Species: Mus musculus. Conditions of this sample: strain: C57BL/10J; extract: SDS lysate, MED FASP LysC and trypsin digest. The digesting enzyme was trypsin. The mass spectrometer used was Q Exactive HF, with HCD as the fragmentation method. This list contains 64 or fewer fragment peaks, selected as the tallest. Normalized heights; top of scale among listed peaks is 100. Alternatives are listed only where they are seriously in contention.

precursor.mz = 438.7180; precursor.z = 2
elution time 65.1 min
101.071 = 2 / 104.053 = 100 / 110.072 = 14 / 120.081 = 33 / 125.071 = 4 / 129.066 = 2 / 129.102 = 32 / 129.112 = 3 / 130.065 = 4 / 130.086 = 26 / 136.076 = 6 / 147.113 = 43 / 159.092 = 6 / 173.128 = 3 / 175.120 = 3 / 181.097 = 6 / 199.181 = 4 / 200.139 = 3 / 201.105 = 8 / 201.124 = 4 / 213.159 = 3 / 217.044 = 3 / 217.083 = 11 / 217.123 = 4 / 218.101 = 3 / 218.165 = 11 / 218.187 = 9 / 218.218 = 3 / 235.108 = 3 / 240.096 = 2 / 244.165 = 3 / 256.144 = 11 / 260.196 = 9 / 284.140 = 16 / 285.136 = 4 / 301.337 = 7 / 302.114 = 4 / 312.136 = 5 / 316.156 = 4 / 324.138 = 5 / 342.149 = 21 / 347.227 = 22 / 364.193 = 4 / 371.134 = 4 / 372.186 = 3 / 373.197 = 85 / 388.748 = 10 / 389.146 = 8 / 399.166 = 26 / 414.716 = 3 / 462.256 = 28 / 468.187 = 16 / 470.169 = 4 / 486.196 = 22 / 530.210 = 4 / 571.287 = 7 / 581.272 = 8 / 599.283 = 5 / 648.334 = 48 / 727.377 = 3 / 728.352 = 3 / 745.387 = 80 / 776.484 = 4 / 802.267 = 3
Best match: MPWDSIK
Confidence: 0.99
Not ruled out: none in contention
Modifications: none
Elemental formula: C40H61N9O11S
Mass error: +0.4 ppm
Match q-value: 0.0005
Taxon: Mus musculus
Order taken from the database: none
Matched peaks: Imm-M = 104.053, y(1)-H2O = 129.102, y(1)-NH3 = 130.086, y(1) = 147.113, Imm-W = 159.092, int. SI-CO = 173.128, a(2) = 201.105, int. SI = 201.124, int. PW-CO = 256.144, y(2) = 260.196, int. PW = 284.140, int. WD = 302.114, y(5)-NH3²⁺ = 316.156, y(3) = 347.227, y(6)-H2O²⁺ = 364.193, int. WDS-H2O = 371.134, y(6)²⁺ = 373.197, int. WDS = 389.146, int. PWD = 399.166, y(4) = 462.256, int. PWDS = 486.196, b(4) = 530.210, int. PWDSI = 599.283, y(5) = 648.334, y(6)-H2O = 727.377, y(6) = 745.387